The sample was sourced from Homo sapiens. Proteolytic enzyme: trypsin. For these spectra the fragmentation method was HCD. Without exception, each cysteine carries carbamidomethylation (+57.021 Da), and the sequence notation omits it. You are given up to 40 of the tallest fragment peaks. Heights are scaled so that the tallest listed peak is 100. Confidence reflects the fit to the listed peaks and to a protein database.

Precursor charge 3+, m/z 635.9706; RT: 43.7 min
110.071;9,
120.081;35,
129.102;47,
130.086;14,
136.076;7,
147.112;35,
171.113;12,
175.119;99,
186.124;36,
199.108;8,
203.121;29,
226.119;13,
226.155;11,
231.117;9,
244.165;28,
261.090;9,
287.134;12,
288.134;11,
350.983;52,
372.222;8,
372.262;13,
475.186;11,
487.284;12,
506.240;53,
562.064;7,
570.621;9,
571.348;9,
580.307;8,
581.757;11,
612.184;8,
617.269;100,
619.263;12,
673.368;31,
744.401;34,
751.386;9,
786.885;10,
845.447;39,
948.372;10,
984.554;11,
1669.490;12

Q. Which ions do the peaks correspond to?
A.
147.11 y1
244.17 y2
372.26 y3
487.28 y4
673.37 y5
744.40 y6
845.45 y7
199.11 b2
948.37 b9
129.10 y1-H2O
130.09 y1-NH3
226.16 y2-H2O
171.11 a2

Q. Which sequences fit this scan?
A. TPNSM[Oxidation]TENGLTAWDKPK (0.99)